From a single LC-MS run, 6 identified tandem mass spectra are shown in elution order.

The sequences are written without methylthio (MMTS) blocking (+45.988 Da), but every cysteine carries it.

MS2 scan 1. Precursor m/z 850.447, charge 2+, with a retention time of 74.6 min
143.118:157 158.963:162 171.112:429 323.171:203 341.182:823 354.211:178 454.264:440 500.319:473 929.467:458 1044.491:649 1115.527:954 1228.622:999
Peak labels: 500.319 y4, 929.467 y8, 1044.491 y9 +D, 1115.527 y10 +A, 1228.622 y11 +I, 171.112 b2 +AV, 341.182 b4-H2O, 454.264 b5-H2O, 143.118 a2, 354.211 internal PQK
Ranked matches:
#1 AVTSIIADADENPQKK | 0.90
PTMs: none | Explained intensity: 94% | Organism: Saccharomyces cerevisiae | Observed mass: 1698.879 Da

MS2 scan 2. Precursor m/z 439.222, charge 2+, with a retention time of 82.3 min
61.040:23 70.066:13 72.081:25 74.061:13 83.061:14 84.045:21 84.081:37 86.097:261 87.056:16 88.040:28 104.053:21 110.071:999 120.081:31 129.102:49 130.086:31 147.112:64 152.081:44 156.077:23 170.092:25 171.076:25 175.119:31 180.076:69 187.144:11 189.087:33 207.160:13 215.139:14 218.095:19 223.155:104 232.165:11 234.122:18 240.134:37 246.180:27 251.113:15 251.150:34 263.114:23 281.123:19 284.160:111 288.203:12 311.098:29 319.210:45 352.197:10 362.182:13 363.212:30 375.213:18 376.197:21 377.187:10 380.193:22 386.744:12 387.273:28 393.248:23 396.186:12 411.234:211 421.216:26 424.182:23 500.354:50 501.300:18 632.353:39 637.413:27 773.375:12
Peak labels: 175.119 y1 +R, 387.273 y3 +LV, 632.353 y5 +MN, 87.056 a1, 218.095 a2, 72.081 immonium V, 86.097 immonium L/I, 104.053 immonium M
Ranked matches:
#1 NMMNLVR | 0.90
PTMs: none | Explained intensity: 14% | Organism: Saccharomyces cerevisiae | Observed mass: 876.429 Da

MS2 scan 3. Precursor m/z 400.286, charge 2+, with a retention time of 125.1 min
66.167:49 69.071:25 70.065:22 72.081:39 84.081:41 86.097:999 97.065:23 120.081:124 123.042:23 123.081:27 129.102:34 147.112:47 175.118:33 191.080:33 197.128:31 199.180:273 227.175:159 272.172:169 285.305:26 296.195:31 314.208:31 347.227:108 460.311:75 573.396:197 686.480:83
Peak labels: 147.112 y1 +K, 347.227 y3 +SL, 460.311 y4 +L, 573.396 y5 +L, 686.480 y6 +L, 227.175 b2 +IL, 129.102 y1-H2O, 199.180 a2, 296.195 internal LLS-H2O, 314.208 internal LLS, 84.081 immonium K-NH3, 86.097 immonium L/I
Ranked matches:
#1 ILLLSLK | 0.90
#2 ILLISLK | 0.05
Mass alone cannot separate the I and L versions.
PTMs: none | Explained intensity: 77% | Observed mass: 798.557 Da

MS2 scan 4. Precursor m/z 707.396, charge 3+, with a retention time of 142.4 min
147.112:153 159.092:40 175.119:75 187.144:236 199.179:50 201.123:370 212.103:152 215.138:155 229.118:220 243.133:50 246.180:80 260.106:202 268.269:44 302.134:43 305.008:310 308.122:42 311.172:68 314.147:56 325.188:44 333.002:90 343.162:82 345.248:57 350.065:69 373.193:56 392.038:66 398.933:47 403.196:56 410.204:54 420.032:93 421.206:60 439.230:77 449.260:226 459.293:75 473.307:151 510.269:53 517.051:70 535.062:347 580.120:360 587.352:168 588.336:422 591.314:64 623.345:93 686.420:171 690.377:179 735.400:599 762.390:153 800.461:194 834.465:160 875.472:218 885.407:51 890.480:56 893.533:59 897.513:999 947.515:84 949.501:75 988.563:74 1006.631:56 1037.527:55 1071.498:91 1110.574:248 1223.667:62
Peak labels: 147.112 y1 +K, 459.293 y4 +ALQ, 587.352 y5 +Q, 686.420 y6 +V, 800.461 y7 +N, 897.513 y8 +P, 449.260 y8²⁺, 591.314 b5, 690.377 b6 +V, 947.515 b9 +LSG, 1110.574 b10 +Y, 1223.667 b11 +L, 308.122 internal SGY, 311.172 internal PNV, 325.188 internal LPN, 421.206 internal LSGY, 439.230 internal PNVQ, 510.269 internal PNVQA
Ranked matches:
#1 IKYDAVLSGYLPNVQALQK | 0.99
PTMs: none | Explained intensity: 34% | Organism: Saccharomyces cerevisiae | Observed mass: 2119.166 Da

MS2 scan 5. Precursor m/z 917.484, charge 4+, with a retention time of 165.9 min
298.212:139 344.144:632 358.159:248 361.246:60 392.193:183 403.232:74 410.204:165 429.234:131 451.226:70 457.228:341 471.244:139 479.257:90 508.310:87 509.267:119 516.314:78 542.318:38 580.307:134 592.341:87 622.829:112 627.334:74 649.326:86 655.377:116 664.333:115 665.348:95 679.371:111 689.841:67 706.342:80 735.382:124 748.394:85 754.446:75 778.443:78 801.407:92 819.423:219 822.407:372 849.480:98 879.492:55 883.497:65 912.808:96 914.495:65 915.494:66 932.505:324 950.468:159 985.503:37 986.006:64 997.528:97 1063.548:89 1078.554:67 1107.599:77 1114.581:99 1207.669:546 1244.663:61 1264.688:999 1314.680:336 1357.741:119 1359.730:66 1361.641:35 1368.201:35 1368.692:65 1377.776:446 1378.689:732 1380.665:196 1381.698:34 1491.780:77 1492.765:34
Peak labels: 451.226 y3 +FER, 664.333 y5 +NV, 735.382 y6 +A, 822.407 y7 +S, 950.468 y8 +Q, 1063.548 y9 +L, 1378.689 y12 +PAM[Oxidation], 689.841 y12²⁺, 1491.780 y13 +I, 985.503 y17²⁺, 1078.554 y19²⁺ +SV, 1368.201 y25²⁺, 298.212 b3 +LLA, 516.314 b5 +FA, 819.423 b8 +SSE, 932.505 b9 +L, 1314.680 y12-CH4SO, 1361.641 y12-NH3, 801.407 b8-H2O, 914.495 b9-H2O, 403.232 internal LAFA, 410.204 internal PPSQ, 479.257 internal IVEH, 509.267 internal PPSQV, 580.307 internal PPSQVA, 915.494 b9-H2O iso1, 986.006 y17²⁺ iso1, 1368.692 y25²⁺ iso1
Ranked matches:
#1 LLAFASSELPPSQVASVIVEHIPAM[Oxidation]LQSANVFER | 0.90
PTMs: oxidation on M25 | Explained intensity: 40% | Organism: Saccharomyces cerevisiae | Observed mass: 3665.907 Da
Probably mixed in: VDEILGPLNEVFFTIK (2+), giving 344.144 b3, 361.246 y3, 457.228 b4, 508.310 y4, 627.334 b6, 655.377 y5, 754.446 y6, 997.528 y8, 1207.669 y10, 1264.688 y11, 1377.776 y12

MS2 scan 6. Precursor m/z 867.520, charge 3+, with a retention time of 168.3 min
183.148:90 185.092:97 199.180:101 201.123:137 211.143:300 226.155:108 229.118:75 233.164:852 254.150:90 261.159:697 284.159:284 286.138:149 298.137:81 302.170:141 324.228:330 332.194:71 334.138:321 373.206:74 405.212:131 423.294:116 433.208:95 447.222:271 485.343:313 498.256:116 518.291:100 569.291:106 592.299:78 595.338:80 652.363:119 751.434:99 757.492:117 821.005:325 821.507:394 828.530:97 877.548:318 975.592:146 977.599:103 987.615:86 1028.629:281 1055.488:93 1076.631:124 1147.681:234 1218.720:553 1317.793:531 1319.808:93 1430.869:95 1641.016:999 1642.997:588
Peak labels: 485.343 y4, 757.492 y7 +SGK, 828.530 y8 +A, 975.592 y9 +F, 1076.631 y10 +T, 1147.681 y11 +A, 1218.720 y12 +A, 1317.793 y13 +V, 1430.869 y14 +I, 1641.016 y16 +PL, 821.005 y16²⁺, 877.548 y17²⁺ +L, 977.599 y19²⁺ +TV, 261.159 b2 +LF, 332.194 b3 +A, 447.222 b4 +D, 233.164 a2, 183.148 internal LP-CO, 201.123 internal VT, 211.143 internal LP, 226.155 internal KP, 284.159 internal VTT-H2O, 286.138 internal ADV, 302.170 internal VTT, 324.228 internal LPL, 334.138 internal FAD, 423.294 internal VLPL, 433.208 internal FADV, 821.507 y16²⁺ iso1
Ranked matches:
#1 LFADVTTVLPLIVAATFASGKPIKK | 0.99
PTMs: none | Explained intensity: 77% | Organism: Saccharomyces cerevisiae | Observed mass: 2599.538 Da

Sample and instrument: Material from Saccharomyces cerevisiae was analysed. Sample details: material: whole cell lysate, affinity pulldown eluate; medium: YPD; time: mid-exponential phase. Enzymatic digestion was performed using trypsin. Spectrometer: Q Exactive.